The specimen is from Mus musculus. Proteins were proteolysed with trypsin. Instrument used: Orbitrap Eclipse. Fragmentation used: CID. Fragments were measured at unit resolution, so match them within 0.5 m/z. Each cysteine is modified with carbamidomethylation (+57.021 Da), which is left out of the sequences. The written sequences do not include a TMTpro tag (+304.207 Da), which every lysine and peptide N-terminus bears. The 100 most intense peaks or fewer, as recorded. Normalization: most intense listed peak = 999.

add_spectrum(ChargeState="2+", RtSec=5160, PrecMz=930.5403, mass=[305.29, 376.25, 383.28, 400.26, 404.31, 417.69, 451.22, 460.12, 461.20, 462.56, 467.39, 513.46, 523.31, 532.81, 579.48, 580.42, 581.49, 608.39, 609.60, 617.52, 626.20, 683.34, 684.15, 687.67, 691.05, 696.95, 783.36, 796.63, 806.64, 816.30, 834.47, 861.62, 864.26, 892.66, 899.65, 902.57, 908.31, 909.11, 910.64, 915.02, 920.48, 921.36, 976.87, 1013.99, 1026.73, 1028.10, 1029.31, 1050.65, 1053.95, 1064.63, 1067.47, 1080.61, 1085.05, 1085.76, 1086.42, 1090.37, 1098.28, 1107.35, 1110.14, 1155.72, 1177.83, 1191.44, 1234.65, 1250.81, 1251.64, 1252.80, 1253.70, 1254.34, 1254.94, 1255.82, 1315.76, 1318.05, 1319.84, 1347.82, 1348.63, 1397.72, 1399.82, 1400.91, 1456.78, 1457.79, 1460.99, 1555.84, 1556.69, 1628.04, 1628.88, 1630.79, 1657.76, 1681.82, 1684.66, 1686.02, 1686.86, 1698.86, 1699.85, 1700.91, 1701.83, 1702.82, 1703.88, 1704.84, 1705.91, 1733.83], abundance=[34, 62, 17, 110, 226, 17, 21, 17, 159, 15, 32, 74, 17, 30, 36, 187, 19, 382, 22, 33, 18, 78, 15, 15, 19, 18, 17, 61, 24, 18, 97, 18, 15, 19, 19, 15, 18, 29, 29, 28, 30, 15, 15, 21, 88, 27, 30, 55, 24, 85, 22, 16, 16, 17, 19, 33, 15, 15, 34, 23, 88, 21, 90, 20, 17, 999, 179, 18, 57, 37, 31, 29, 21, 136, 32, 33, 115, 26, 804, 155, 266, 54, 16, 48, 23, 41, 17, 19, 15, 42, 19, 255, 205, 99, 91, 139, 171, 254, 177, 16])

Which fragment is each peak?
m/z 400.26: y4
m/z 513.46: y5
m/z 683.34: y7
m/z 796.63: y8
m/z 1026.73: y10
m/z 1155.72: y11
m/z 1252.80: y12
m/z 1399.82: y13
m/z 1456.78: y14
m/z 404.31: b1
m/z 461.20: b2
m/z 608.39: b3
m/z 834.47: b5
m/z 1064.63: b7
m/z 1177.83: b8
m/z 1234.65: b9
m/z 1347.82: b10
m/z 1460.99: b11
m/z 1686.02: b14
m/z 910.64: y9-NH3
m/z 376.25: a1
m/z 580.42: a3
m/z 806.64: a5
m/z 1319.84: a10
m/z 684.15: y7 13C
m/z 1253.70: y12 13C
m/z 1348.63: b10 13C
m/z 1400.91: y13 13C
m/z 1457.79: y14 13C
m/z 1686.86: b14 13C

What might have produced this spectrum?
VGFPEVMLGILPGAR
How sure: 0.99
Other candidates: nothing close

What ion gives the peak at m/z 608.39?
The peak at m/z 608.39 is assigned to b3, which represents the first 3 residues (VGF), charge 1+.

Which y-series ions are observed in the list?
y4, y5, y7, y8, y10, y11, y12, y13 and y14.